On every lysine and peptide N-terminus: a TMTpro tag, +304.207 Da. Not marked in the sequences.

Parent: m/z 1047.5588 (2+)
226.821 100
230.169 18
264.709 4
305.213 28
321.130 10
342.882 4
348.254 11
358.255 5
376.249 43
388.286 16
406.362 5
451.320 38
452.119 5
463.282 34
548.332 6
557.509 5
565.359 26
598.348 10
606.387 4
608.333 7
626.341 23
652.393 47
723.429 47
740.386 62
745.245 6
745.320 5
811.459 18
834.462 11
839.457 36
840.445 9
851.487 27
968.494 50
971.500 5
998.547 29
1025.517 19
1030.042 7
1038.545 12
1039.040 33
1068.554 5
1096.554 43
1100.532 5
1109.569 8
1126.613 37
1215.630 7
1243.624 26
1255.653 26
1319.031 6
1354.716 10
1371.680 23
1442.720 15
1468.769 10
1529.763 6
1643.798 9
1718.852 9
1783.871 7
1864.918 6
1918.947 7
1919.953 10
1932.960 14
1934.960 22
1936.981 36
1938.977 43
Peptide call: ASYNVEGAFQASNK
How sure: 0.99
Alternatives: none
Monoisotopic mass: 2093.1039 Da; Precursor mass error: -0.4 ppm; Residues whose order the peaks leave open: none
Identified fragments:
ion	m/z
intact tag	305.213
a1+	348.254
b1+	376.249
y1+	451.320
b2+	463.282
y2-NH3+	548.332
y2+	565.359
a3+	598.348
b3-H2O+	608.333
b3+	626.341
y3+	652.393
y4+	723.429
b4+	740.386
a5+	811.459
y5-NH3+	834.462
b5+	839.457
y5+	851.487
b6+	968.494
y6+	998.547
b7+	1025.517
parent-H2O++	1038.545
parent-NH3++	1039.040
a8+	1068.554
b8+	1096.554
y8+	1126.613
a9+	1215.630
b9+	1243.624
y9+	1255.653
y10+	1354.716
b10+	1371.680
b11+	1442.720
y11+	1468.769
b12+	1529.763
b13+	1643.798
y13+	1718.852

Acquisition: The proteins underwent trypsin digestion. Mass spectrometer: Orbitrap Fusion Lumos.